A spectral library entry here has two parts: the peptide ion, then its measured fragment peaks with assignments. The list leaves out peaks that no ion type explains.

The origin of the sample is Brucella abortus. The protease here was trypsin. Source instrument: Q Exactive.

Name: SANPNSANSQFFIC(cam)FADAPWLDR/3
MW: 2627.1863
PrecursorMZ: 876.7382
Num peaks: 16
120.081 94 immonium F
175.119 23 y1
273.121 8 b3
280.111 12 internal C(cam)F-CO
308.107 13 internal C(cam)F
343.686 9 y5++
403.233 8 y3
686.362 100 y5
757.406 87 y6
872.431 71 y7
943.466 59 y8
971.421 10 b10
1090.526 53 y9
1118.487 11 b11
1250.562 63 y10
1363.635 12 y11
Confidence: almost certain

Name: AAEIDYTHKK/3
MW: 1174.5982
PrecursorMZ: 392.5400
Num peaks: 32
130.087 17 y1-NH3
136.076 41 immonium Y
143.081 61 b2
147.113 16 y1
211.119 3 internal TH-CO
215.139 81 internal EI-CO
225.124 15 internal EI-H2O
229.118 5 internal ID
239.115 19 internal TH
243.135 3 internal EI
248.153 3 y4-H2O++
257.195 4 y2-H2O
266.162 37 internal HK
275.208 32 y2
338.692 15 y5++
367.210 12 internal THK
387.201 3 y6-H2O++
396.205 13 y6++
412.268 32 y3
443.745 4 y7-H2O++
444.242 4 y7-H2O++ M+1
452.747 23 y7++
508.268 31 y8-H2O++
513.316 40 y4
517.203 14 internal DYTH
530.270 13 internal YTHK
552.788 4 y9++
658.365 3 y5-H2O
676.381 50 y5
773.393 12 y6-H2O
791.406 100 y6
904.486 24 y7
Confidence: almost certain

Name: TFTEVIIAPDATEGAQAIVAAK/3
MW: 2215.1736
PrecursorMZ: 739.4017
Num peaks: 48
120.082 17 immonium F
129.103 9 y1-H2O
130.087 8 y1-NH3
147.113 21 y1
199.182 6 internal II-CO
200.104 8 internal AQ
201.125 6 y2-NH3
218.151 16 y2
221.129 60 a2
227.175 8 internal II
231.098 28 internal TE
249.123 34 b2
284.125 56 internal APD
289.187 39 y3
328.161 5 internal GAQA
330.167 22 internal TEV
332.160 9 b3-H2O
350.170 8 b3
355.162 6 internal APDA
385.173 7 internal PDAT
388.254 42 y4
443.253 19 internal TEVI
461.204 22 b4-H2O
479.211 19 b4
501.340 17 y5
550.285 6 a5
560.270 31 b5-H2O
572.380 22 y6
578.283 22 b5
662.351 9 y14-H2O++
671.351 36 y14++
673.355 21 b6-H2O
683.406 9 y7-NH3
691.366 37 b6
697.865 7 y15-H2O++
700.436 28 y7
706.867 6 y15++
771.471 8 y8
786.443 8 b7-H2O
804.443 9 b7
828.498 100 y9
857.479 9 b8-H2O
957.531 42 y10
1058.593 31 y11
1129.629 15 y12
1244.646 18 y13
1341.695 27 y14
1412.751 6 y15
Confidence: almost certain